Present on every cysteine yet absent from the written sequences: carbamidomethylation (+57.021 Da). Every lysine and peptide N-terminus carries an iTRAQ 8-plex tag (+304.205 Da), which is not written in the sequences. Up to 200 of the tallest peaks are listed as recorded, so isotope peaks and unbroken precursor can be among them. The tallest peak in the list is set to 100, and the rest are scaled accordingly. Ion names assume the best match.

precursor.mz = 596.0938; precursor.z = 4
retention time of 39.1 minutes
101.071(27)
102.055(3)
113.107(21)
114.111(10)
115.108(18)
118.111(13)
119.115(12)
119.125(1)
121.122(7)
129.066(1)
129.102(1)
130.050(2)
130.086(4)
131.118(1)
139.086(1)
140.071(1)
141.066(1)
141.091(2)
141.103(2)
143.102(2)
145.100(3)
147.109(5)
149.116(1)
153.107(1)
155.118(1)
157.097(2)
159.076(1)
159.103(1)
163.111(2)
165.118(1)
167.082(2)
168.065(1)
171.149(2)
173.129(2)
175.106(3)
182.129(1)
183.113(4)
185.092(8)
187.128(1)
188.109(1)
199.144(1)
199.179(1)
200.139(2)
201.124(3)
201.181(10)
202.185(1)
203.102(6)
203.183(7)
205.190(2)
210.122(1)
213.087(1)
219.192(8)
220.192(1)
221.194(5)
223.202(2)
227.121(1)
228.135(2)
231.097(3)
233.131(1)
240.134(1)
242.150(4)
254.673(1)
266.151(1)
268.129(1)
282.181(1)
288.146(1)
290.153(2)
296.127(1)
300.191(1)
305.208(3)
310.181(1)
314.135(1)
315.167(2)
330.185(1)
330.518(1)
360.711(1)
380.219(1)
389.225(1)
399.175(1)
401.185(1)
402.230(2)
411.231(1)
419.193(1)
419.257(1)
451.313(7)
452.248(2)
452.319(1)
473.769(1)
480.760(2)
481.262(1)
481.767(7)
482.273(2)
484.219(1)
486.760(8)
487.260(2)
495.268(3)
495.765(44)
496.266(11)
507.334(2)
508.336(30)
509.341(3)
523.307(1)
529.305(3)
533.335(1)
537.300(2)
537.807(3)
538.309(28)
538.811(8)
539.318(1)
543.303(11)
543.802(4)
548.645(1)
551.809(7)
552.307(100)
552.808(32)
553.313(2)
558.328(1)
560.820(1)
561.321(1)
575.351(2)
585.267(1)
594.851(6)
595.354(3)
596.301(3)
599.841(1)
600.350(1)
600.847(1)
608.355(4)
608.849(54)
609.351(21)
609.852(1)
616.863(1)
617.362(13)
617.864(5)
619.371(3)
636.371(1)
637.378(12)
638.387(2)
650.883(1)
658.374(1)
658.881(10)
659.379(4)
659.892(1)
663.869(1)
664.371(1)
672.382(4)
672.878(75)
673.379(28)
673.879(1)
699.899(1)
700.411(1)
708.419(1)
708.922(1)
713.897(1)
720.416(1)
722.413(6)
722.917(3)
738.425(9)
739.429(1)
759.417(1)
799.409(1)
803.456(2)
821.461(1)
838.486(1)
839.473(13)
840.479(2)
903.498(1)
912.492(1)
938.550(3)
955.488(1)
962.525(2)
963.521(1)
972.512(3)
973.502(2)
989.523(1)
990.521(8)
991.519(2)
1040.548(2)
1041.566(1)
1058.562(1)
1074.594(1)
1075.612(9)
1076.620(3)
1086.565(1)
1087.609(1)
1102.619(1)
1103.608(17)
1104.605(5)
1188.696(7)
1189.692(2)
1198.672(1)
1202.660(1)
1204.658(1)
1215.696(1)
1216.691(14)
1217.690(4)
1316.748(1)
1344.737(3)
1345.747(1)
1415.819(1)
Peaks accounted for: 101.071 -> imm(Q), 102.055 -> imm(E), 113.107 -> reporter ion, 114.111 -> reporter ion, 115.108 -> reporter ion, 118.111 -> reporter ion, 119.115 -> reporter ion, 121.122 -> reporter ion, 157.097 -> internal PS-28, 167.082 -> internal PS-18, 171.149 -> internal VV-28, 173.129 -> internal SL-28, 175.106 -> internal TT-28, 183.113 -> internal SL-18, 185.092 -> internal PS, 199.144 -> internal VV, 200.139 -> internal QV-28, 201.124 -> internal SL, 203.102 -> internal TT, 213.087 -> internal TE-18, 228.135 -> internal QV, 231.097 -> internal TE, 242.150 -> internal IQ, 254.673 -> y2^2, 282.181 -> internal VVT-18, 300.191 -> internal VVT, 360.711 -> y4-18^2, 380.219 -> b4^2, 411.231 -> y5-18^2, 419.257 -> b1, 451.313 -> y1, 452.248 -> b6^2, 452.319 -> y1 isotope, 486.760 -> b7-18^2, 487.260 -> b7-18^2 isotope, 495.765 -> b7^2, 496.266 -> b7^2 isotope, 508.336 -> y2, 509.341 -> y2 isotope, 543.303 -> b8-18^2, 543.802 -> b8-18^2 isotope, 552.307 -> b8^2, 552.808 -> b8^2 isotope, 553.313 -> b8^2 2nd isotope, 558.328 -> b2-17, 575.351 -> b2, 599.841 -> b9-18^2, 608.849 -> b9^2, 609.351 -> b9^2 isotope, 609.852 -> b9^2 2nd isotope, 619.371 -> y3-18, 637.378 -> y3, 638.387 -> y3 isotope, 663.869 -> b10-18^2, 664.371 -> b10-17^2, 672.878 -> b10^2, 673.379 -> b10^2 isotope, 673.879 -> b10^2 2nd isotope, 713.897 -> b11-17^2, 720.416 -> y4-18, 722.413 -> b11^2, 722.917 -> b11^2 isotope, 738.425 -> y4, 739.429 -> y4 isotope, 803.456 -> y13-17^2, 821.461 -> y5-18, 839.473 -> y5, 840.479 -> y5 isotope, 903.498 -> b6, 938.550 -> y6, 962.525 -> a7, 963.521 -> a7 isotope, 972.512 -> b7-18, 973.502 -> b7-17, 990.521 -> b7, 991.519 -> b7 isotope, 1075.612 -> a8, 1076.620 -> a8 isotope, 1086.565 -> b8-17, 1103.608 -> b8, 1104.605 -> b8 isotope, 1188.696 -> a9, 1189.692 -> a9 isotope, 1198.672 -> b9-18, 1216.691 -> b9, 1217.690 -> b9 isotope, 1316.748 -> a10, 1344.737 -> b10, 1345.747 -> b10 isotope
Best hit: NRPSSGSLIQVVTTEGK (prob. 99%)
Formula: C88[13C]14H177N29[15N]2O33
Matched intensity: 76%
Backbone bonds with an ion: 14 of 16
Source protein: Dihydropteridine reductase (QDPR, A0A452E3X0)
Protein positions: 218-234
Species: Capra hircus
Precursor neutral mass: 2380.346 Da
Order not shown by the fragments: P3-S4, S5-G6

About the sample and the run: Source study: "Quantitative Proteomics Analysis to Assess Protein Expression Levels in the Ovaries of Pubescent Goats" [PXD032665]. Source species: Capra hircus. Peptides were produced with trypsin as the protease. MS/MS acquired on Q Exactive HF.